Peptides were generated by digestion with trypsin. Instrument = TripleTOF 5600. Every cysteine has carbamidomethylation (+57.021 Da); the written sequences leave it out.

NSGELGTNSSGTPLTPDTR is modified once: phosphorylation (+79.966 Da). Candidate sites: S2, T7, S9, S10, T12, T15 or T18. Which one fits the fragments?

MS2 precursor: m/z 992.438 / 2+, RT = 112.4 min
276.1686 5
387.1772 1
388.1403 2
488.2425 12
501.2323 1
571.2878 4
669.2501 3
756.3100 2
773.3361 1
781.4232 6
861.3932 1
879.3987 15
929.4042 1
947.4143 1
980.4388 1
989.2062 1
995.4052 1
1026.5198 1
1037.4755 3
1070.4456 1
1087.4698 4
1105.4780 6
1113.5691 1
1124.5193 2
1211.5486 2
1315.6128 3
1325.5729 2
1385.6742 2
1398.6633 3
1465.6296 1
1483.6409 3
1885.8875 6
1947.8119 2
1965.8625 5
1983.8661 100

Modification site T15, peptide NSGELGTNSSGTPLT(+79.97)PDTR. The assignment to T15 agrees with y5 at 669.2501, y7 at 879.3987 and b12 at 1105.4780, while the assignment to T12 does not. For y2 at 276.1686 and y4 at 488.2425, T15 gives a match and placement on T18 gives none. Localization to T15 is in line with y7 at 879.3987, y9 at 1037.4755 and b12 at 1105.4780; localization to S10 is not.

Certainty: high
Fragment ions: 276.17 [y2], 488.24 [y4], 669.25 [y5], 879.40 [y7], 980.44 [y8], 1037.48 [y9], 1124.52 [y10], 1211.55 [y11], 1325.57 [y12], 1483.64 [y14], 388.14 [b4], 501.23 [b5], 773.34 [b8], 947.41 [b10], 1105.48 [b12], 1315.61 [b14], 571.29 [y5-H3PO4], 781.42 [y7-H3PO4], 861.39 [y7-H2O], 1026.52 [y10-H3PO4], 1113.57 [y11-H3PO4], 1385.67 [y14-H3PO4], 1465.63 [y14-H2O], 756.31 [b8-NH3], 929.40 [b10-H2O], 1087.47 [b12-H2O], 1398.66 [b15-H3PO4], 1983.87 [prec]